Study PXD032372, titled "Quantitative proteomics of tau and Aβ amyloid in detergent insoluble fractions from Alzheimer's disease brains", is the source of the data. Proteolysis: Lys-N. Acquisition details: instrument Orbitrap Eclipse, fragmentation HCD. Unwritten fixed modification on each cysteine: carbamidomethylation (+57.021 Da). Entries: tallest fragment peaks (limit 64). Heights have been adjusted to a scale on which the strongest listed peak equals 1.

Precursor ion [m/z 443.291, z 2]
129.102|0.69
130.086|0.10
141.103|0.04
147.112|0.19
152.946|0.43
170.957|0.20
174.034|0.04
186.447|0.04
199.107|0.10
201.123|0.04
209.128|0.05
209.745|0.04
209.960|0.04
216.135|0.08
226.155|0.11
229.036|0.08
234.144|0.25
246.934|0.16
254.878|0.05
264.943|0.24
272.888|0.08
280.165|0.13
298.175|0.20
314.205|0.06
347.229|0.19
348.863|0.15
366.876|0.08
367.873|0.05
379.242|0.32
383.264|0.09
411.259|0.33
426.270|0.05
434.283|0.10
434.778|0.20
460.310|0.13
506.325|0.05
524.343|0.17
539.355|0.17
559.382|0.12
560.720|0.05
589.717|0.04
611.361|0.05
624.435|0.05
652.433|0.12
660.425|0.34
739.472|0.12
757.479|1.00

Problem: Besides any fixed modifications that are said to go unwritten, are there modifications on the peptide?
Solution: No.

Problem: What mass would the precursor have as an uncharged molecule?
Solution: Subtract 1.00728 from the m/z and multiply the result by 2: 884.567 Da.

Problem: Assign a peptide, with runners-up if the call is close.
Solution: KPTVIISK
Certainty: secure, 99%

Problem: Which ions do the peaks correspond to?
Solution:
y1-H2O: 129.102
y1-NH3: 130.086
y1: 147.112
int PT: 199.107
int TV: 201.123
b2-NH3: 209.128
y2-H2O: 216.135
b2: 226.155
y2: 234.144
int PTV-H2O: 280.165
int PTV: 298.175
int TVI: 314.205
y3: 347.229
y7²⁺: 379.242
int PTVI: 411.259
b4: 426.270
p-H2O²⁺: 434.283
p-NH3²⁺: 434.778
y4: 460.310
int PTVII: 524.343
b5: 539.355
y5: 559.382
b6: 652.433
y6: 660.425
b7: 739.472
y7: 757.479

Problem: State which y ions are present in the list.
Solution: y1, y2, y3, y4, y5, y6 and y7.